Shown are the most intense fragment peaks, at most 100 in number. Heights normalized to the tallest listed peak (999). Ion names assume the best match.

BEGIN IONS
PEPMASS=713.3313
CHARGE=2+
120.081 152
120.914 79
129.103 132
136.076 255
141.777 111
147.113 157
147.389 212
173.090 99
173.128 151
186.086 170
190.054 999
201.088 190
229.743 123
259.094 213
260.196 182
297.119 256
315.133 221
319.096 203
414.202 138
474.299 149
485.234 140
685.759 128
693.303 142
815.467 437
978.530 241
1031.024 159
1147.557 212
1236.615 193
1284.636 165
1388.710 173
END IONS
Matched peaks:
ion	m/z
y1-18	129.103
imm. Y	136.076
y1	147.113
b1	190.054
EE internal	259.094
y2	260.196
b2	319.096
y4	474.299
y7	815.467
y8	978.530
y10	1236.615
Sequence: (+42.01)-M(+15.99)EEYNINDVLK (prob. 0.99)
Molecular formula: C61H96N14O23S
Error: -0.9 ppm
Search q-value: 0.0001

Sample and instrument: The study covers Spodoptera frugiperda and Trichoplusia ni. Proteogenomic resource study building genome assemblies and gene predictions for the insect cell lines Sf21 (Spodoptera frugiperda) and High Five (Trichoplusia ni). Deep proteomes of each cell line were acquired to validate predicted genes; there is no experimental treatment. The peptides result from digestion with trypsin. The software merged each recognised isotope cluster into one peak at charge 1.